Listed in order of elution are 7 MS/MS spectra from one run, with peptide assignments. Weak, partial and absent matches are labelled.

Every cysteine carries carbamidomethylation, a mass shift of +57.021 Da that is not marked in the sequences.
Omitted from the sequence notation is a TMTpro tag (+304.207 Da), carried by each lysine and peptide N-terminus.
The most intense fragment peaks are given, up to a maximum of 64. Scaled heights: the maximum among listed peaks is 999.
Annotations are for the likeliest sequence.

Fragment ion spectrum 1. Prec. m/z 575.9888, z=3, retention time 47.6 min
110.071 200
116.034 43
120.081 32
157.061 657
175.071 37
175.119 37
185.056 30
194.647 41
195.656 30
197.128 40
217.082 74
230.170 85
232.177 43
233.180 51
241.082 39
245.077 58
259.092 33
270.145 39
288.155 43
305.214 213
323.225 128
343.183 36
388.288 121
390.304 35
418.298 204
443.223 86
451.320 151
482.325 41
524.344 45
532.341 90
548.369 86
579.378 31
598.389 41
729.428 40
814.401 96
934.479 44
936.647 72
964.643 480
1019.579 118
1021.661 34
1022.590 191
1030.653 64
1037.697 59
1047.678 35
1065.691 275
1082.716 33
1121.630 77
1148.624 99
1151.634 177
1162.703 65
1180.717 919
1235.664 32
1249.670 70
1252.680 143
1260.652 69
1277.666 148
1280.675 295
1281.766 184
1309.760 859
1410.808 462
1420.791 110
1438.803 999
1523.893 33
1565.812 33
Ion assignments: [(1438.803, "b7"), (1180.717, "b5"), (1309.760, "b6"), (157.061, "y2-H2O"), (964.643, "b3"), (1410.808, "a7"), (1065.691, "b4"), (305.214, "cleaved tag"), (418.298, "b1"), (1281.766, "a6"), (1420.791, "b7-H2O"), (532.341, "b2"), (217.082, "internal TD"), (936.647, "a3"), (1162.703, "b5-H2O"), (1037.697, "a4"), (245.077, "internal DE"), (524.344, "b4-H2O++"), (288.155, "y3"), (270.145, "y3-H2O"), (241.082, "internal EE-H2O"), (175.071, "y2"), (390.304, "a1"), (1047.678, "b4-H2O"), (259.092, "internal EE")]
Candidate sequences:
1. LNKTDEEIS(-18.01)S | 45%
2. LNKTDEEISS(-18.01) | 45%
The fragments leave the site open.
Protein: Syntaxin-binding protein 1 (Stxbp1, P61765)

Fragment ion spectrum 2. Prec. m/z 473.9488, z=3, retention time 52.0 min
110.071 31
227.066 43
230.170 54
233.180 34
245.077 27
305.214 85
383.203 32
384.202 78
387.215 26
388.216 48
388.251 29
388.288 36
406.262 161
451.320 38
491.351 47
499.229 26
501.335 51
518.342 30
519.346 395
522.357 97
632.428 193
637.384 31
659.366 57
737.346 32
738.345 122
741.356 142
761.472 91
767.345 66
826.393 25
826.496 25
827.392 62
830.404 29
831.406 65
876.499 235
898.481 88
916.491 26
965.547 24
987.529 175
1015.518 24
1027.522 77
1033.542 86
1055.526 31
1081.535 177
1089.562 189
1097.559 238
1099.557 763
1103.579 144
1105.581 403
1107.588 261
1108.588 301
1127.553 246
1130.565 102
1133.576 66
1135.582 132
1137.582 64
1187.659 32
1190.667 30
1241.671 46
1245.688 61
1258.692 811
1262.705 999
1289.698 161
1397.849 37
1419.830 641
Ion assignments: [(1419.830, "parent"), (519.346, "b2"), (632.428, "b3"), (406.262, "b1"), (522.357, "y2"), (761.472, "b4"), (898.481, "b5"), (305.214, "cleaved tag"), (659.366, "y3"), (501.335, "b2-H2O"), (491.351, "a2"), (451.320, "y1")]
Candidate sequences:
1. TIIEDAK, carrying a sodium ion in place of a proton (+21.982 Da) at an undetermined site | 40%
2. another sequence or form | 60%

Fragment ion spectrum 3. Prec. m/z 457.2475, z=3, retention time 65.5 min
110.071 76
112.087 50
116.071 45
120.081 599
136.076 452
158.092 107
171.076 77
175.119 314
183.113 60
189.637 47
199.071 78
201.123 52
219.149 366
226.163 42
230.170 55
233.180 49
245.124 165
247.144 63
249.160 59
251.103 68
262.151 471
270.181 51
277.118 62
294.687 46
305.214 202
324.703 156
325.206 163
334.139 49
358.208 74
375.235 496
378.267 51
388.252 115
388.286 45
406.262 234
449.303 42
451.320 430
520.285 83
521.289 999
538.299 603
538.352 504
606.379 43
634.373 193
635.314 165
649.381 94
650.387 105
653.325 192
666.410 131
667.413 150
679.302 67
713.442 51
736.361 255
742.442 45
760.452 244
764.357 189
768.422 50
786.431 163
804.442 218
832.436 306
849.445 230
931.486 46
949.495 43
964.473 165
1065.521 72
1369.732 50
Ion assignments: [(521.289, "b2"), (538.299, "y4"), (375.235, "y3"), (262.151, "y2"), (136.076, "Imm-Y"), (175.119, "y1"), (832.436, "b5"), (736.361, "y6"), (406.262, "b1"), (849.445, "y7"), (804.442, "a5"), (305.214, "cleaved tag"), (634.373, "b3"), (653.325, "y5"), (635.314, "y5-H2O"), (245.124, "y2-NH3"), (964.473, "y8"), (158.092, "y1-NH3"), (520.285, "y4-H2O"), (199.071, "internal T(-18.01)D"), (171.076, "internal T(-18.01)D-CO"), (358.208, "y3-NH3"), (183.113, "internal LS-H2O"), (201.123, "internal LS"), (378.267, "a1"), (1369.732, "parent"), (112.087, "Imm-R-NH3"), (606.379, "a3")]
Candidate sequences:
1. TDLT(-18.01)DYLSR | 75%
2. TDLTD(-18.01)YLSR | 15%
The fragments leave the site open.
Protein: Cytochrome b-c1 complex subunit 1, mitochondrial (Uqcrc1, Q68FY0)

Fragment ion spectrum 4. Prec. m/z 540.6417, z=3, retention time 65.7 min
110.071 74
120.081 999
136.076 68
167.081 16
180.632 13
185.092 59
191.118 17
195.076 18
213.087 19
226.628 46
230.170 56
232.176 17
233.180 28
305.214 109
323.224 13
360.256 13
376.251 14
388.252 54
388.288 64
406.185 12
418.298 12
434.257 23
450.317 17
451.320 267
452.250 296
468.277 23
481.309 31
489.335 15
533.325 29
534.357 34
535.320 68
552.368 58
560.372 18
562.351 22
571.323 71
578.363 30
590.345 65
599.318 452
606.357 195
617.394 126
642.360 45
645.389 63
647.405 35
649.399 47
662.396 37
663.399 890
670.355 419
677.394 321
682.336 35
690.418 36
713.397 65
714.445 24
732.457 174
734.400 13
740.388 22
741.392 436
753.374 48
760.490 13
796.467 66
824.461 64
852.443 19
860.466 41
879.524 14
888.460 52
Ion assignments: [(120.081, "Imm-F"), (599.318, "b2"), (741.392, "b4"), (670.355, "b3"), (677.394, "b4-CH4SO"), (452.250, "b1"), (451.320, "y1"), (606.357, "b3-CH4SO"), (732.457, "y4"), (617.394, "y3-H2O"), (305.214, "cleaved tag"), (571.323, "a2"), (535.320, "b2-CH4SO"), (713.397, "a4"), (824.461, "b5-CH4SO"), (185.092, "internal T(-18.01)T"), (552.368, "y2"), (888.460, "b5"), (642.360, "a3"), (860.466, "a5"), (534.357, "y2-H2O"), (714.445, "y4-H2O"), (167.081, "internal T(-18.01)T-H2O"), (879.524, "y5")]
Candidate sequences:
1. M(+15.99)FAAFPT(-18.01)TK | 85%
2. another sequence or form | 15%
Bonds covered: 7 of 8 | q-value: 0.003 | Stretches of unproven order: P6-T7

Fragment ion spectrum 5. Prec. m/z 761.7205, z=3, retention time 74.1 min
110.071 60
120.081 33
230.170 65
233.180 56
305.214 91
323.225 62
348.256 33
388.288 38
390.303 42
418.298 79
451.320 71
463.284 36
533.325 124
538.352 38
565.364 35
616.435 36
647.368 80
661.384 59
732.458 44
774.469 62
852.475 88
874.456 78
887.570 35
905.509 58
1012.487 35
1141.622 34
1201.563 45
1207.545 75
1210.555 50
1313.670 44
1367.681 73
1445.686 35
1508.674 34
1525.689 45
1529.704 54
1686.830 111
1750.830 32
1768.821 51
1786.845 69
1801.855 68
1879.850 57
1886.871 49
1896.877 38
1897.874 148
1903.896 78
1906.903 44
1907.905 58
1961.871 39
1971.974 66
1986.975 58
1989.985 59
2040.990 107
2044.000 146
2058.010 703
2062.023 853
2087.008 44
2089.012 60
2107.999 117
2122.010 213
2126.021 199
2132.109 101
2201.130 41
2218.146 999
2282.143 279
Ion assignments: [(533.325, "b2"), (1686.830, "y12-CH4SO"), (305.214, "cleaved tag"), (852.475, "y5"), (418.298, "b1"), (1367.681, "b9-CH4SO"), (451.320, "y1"), (1801.855, "y13-CH4SO"), (774.469, "b4"), (661.384, "b3"), (905.509, "b5"), (1201.563, "y8-CH4SO"), (390.303, "a1"), (1445.686, "y10-CH4SO"), (565.364, "y2"), (1750.830, "y12")]
Candidate sequences:
1. IDQLMIEM(+15.99)DGTENK and a sodium ion in place of a proton (+21.982 Da), position not fixed by the fragments | 40%
2. another sequence or form | 60%

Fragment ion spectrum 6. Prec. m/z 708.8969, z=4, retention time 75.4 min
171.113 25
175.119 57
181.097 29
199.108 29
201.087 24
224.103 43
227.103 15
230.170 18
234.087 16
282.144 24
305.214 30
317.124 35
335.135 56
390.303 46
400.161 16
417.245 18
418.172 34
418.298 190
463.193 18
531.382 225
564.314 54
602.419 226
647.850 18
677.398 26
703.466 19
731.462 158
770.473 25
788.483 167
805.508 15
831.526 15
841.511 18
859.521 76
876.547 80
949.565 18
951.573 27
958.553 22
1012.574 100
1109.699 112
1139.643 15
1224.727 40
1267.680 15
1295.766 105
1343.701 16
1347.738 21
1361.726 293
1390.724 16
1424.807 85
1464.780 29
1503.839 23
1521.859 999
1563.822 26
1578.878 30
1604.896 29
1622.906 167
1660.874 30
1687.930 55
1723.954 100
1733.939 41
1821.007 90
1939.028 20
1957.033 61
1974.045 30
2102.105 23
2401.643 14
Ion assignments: -
Candidate sequences: unassigned

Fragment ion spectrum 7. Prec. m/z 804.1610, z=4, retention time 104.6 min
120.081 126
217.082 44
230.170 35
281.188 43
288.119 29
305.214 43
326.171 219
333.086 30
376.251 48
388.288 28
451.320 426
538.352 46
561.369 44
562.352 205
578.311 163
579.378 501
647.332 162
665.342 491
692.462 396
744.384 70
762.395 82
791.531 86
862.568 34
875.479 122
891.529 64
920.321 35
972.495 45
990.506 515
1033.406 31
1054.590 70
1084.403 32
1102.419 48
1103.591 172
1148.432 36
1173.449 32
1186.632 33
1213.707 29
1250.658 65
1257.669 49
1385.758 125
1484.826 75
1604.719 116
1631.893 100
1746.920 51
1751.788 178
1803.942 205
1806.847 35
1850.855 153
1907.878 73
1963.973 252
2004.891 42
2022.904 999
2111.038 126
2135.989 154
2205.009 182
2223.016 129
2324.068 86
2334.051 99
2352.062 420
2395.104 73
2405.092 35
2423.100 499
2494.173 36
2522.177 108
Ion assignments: [(2022.904, "b16"), (990.506, "b7"), (579.378, "y2"), (2423.100, "b20"), (665.342, "b4"), (451.320, "y1"), (2352.062, "b19"), (692.462, "y3"), (1963.973, "y15"), (326.171, "internal PID"), (1803.942, "y14"), (562.352, "y2-NH3"), (2205.009, "b18-H2O"), (1751.788, "b13"), (1103.591, "b8"), (578.311, "b3"), (647.332, "b4-H2O"), (2135.989, "b17"), (1850.855, "b14"), (2223.016, "b18"), (120.081, "Imm-F"), (2111.038, "y16"), (875.479, "b6"), (1604.719, "b12"), (2522.177, "b21"), (2334.051, "b19-H2O"), (2324.068, "a19"), (791.531, "y4"), (762.395, "b5"), (2395.104, "a20"), (1907.878, "b15"), (744.384, "b5-H2O"), (1250.658, "b9"), (1746.920, "y13"), (376.251, "b1"), (972.495, "b7-H2O"), (561.369, "y2-H2O"), (217.082, "internal SE"), (305.214, "cleaved tag"), (2004.891, "b16-H2O"), (2494.173, "a21"), (2405.092, "b20-H2O"), (862.568, "y5"), (288.119, "internal SEA")]
Candidate sequences:
1. ASDSPIDLFCGDFVGDISEAVIQK, carrying a sodium ion in place of a proton (+21.982 Da) at an undetermined site | 90%
Protein: Guanine deaminase (Gda, Q9WTT6)

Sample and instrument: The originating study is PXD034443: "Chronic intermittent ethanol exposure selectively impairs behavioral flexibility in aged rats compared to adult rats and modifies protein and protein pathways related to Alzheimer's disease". The sample was prepared from Rattus norvegicus. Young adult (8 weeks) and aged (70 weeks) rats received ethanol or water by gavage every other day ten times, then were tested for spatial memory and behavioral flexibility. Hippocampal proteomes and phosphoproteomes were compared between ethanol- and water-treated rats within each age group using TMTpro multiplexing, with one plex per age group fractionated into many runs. Experimental condition: material: hippocampus; time: aged (70 weeks old at start); tmt mix: ethanol gavage and water gavage rats; fraction: 24. Protein digestion was performed with trypsin. Spectrometer: Q Exactive HF.